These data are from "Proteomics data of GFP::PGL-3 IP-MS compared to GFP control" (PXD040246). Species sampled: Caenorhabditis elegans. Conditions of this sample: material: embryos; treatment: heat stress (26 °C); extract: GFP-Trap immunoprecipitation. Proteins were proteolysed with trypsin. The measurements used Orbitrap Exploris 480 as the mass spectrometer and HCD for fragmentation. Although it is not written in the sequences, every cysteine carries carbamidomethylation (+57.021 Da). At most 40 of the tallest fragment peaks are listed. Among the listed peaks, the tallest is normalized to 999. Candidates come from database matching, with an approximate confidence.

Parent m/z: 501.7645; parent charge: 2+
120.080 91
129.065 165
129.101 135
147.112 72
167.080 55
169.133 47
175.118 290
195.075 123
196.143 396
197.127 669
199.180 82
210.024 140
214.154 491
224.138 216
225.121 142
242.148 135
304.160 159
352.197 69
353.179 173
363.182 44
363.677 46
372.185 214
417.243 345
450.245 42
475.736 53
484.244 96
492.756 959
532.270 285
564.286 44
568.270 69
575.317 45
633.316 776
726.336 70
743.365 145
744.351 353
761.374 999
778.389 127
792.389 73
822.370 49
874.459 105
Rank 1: QIQTDLER
Confidence in the match: high, 99%
Runners-up: n/a
Chemical formula: C41H71N13O16 | Calculated mass: 1001.5142 Da | Error: +0.3 ppm | Share of listed intensity explained: 69% | Cleavages seen: 7 of 7 | Protein: Laminin subunit beta-1 (lam-1, O44565) | Organism: Caenorhabditis elegans | Observed mass: 1001.514 Da | Residues the ladder does not order: none
Identified fragments: 175.118 y1; 214.154 a2; 224.138 b2-H2O; 225.121 b2-NH3; 242.148 b2; 304.160 y2; 352.197 b3-H2O; 353.179 b3-NH3; 372.185 y6-H2O++; 417.243 y3; 492.756 p-H2O++; 532.270 y4; 568.270 b5-H2O; 633.316 y5; 743.365 y6-H2O; 744.351 y6-NH3; 761.374 y6; 874.459 y7